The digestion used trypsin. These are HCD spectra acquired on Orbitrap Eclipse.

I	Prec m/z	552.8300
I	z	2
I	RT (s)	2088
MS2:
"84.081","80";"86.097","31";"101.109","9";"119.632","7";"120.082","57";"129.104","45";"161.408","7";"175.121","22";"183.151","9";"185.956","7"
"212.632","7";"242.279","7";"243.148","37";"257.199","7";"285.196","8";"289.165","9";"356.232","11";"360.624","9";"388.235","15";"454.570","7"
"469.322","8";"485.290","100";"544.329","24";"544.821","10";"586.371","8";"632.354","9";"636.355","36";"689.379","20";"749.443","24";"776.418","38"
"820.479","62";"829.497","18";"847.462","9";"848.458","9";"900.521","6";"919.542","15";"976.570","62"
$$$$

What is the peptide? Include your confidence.
KGVAINFVTR
Match confidence: 0.99

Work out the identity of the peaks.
[(84.081, "immonium K-NH3"), (86.097, "immonium L/I"), (101.109, "a1"), (120.082, "immonium F"), (175.121, "y1"), (257.199, "a3"), (285.196, "b3"), (356.232, "b4"), (469.322, "b5"), (544.329, "prec-NH3 2+"), (636.355, "y5"), (749.443, "y6"), (820.479, "y7"), (829.497, "b8"), (919.542, "y8"), (976.570, "y9")]

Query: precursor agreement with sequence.
Theory gives m/z 552.8298; the error is then +0.3 ppm.

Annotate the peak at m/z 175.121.
The peak at m/z 175.121 is assigned to y1, which represents the last residue (R), charge 1+.

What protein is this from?
Eukaryotic initiation factor 4A-1 (EIF4A1, P41376), residues 375 to 384; number of other genes with the same peptide: 2.